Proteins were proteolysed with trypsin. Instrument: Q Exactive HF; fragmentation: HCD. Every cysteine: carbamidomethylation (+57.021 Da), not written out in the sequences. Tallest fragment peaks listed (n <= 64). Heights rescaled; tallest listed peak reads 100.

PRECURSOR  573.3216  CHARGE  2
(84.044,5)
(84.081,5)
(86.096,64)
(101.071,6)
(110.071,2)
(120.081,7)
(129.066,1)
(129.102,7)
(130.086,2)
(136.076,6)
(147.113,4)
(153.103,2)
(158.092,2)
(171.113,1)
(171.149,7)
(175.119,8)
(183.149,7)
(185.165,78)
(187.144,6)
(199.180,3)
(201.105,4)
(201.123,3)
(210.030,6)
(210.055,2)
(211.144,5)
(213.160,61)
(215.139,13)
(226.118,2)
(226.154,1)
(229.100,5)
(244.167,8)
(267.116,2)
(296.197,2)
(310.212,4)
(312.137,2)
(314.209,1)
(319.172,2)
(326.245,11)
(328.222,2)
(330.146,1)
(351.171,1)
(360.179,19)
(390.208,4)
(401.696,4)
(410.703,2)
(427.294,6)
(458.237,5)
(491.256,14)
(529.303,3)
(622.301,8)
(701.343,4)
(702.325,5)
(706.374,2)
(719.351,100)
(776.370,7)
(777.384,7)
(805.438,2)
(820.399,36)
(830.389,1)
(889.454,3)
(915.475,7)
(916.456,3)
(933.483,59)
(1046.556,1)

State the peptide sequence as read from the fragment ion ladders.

A precursor at m/z 573.3216 with charge 2+ means a neutral mass of 1144.629 Da.

The y-ion series, read from the C-terminus, with a start of 19.018 (water plus a proton):
y1 175.119: +156.101 = R
y3 319.172: +144.053 = possibly G + S (order not shown)
y4 390.208: +71.036 = A
y5 491.256: +101.048 = T
y6 622.301: +131.045 = M
y7 719.351: +97.050 = P
y8 820.399: +101.048 = T
y9 933.483: +113.084 = L/I
y10 1046.556: +113.073 = L/I
End of the y ladder to MH+: 99.08 = V

b fragments, read from the N-terminus, starting with one proton (1.007):
b2 213.160: +212.153 = possibly L/I + V (order not shown)
b3 326.245: +113.085 = L/I
b4 427.294: +101.049 = T

Reading, N- to C-terminus: VLLTPMTA[gap 144.053]R (unresolved stretches are given as masses). Any L could be I.

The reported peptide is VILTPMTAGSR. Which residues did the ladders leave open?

Gap 144.053 -> GS (144.053)
Total: 1144.627 Da calculated, 1144.629 Da from the precursor.

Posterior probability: 99%
Explained peaks:
- y(7), 719.351
- a(2), 185.165
- immonium L/I, 86.096
- b(2), 213.160
- y(9), 933.483
- y(8), 820.399
- y(7)++, 360.179
- y(5), 491.256
- LT internal, 215.139
- b(3), 326.245
- y(6), 622.301
- y(1), 175.119
- y(9)-H2O, 915.475
- b(4), 427.294
- AG-CO internal, 101.071
- LT-CO internal, 187.144
- y(9)-H2O++, 458.237
- y(7)-NH3, 702.325
- PM internal, 229.100
- ILT-H2O internal, 310.212
- y(4), 390.208
- PM-CO internal, 201.105
- y(7)-H2O, 701.343
- y(8)-H2O++, 401.696
- y(9)-NH3, 916.456
- y(8)++, 410.703
- y(3), 319.172
- TPM-H2O internal, 312.137
- ILT internal, 328.222
- y(1)-NH3, 158.092
- AG internal, 129.066
- y(10), 1046.556
- TPM internal, 330.146
- y(7)-H2O++, 351.171